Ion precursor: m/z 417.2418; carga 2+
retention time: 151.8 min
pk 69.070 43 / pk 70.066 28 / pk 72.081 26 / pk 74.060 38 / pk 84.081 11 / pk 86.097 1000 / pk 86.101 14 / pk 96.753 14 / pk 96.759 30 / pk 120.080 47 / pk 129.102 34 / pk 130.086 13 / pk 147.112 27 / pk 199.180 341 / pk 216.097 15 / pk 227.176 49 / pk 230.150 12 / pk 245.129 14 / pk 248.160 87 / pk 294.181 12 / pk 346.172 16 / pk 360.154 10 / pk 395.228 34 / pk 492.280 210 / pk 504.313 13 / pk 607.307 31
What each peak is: 147.112 y1 +K; 248.160 y2 +T; 395.228 y3 +F; 492.280 y4 +P; 607.307 y5 +D; 227.176 b2 +II; 129.102 y1-H2O; 130.086 y1-NH3; 230.150 y2-H2O; 199.180 a2; 245.129 PF internal; 346.172 PFT internal; 360.154 DPF internal; 70.066 imm(P); 74.060 imm(T); 84.081 imm(K-NH3); 86.097 imm(L/I); 120.080 imm(F)
Candidate sequences:
  IIDPFTK [99%]
Modifications: none
Chemical formula: C40H64N8O11
Calculated monoisotopic mass: 832.4695 Da
Precursor mass error: -0.5 ppm
Explained intensity: 92%
Cleavages seen: 5 of 6
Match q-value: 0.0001
From protein: Small ribosomal subunit protein eS1 (TRIADDRAFT_36460, B3S6Y0)
Precursor neutral mass: 832.469 Da

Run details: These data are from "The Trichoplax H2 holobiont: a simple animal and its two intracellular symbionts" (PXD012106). Sample: Trichoplax sp. H2. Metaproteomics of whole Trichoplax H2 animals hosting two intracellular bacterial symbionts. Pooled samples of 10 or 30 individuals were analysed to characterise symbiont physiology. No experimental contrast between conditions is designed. Experimental condition: material: whole animals. The sample was digested using trypsin. These are HCD spectra acquired on Q Exactive.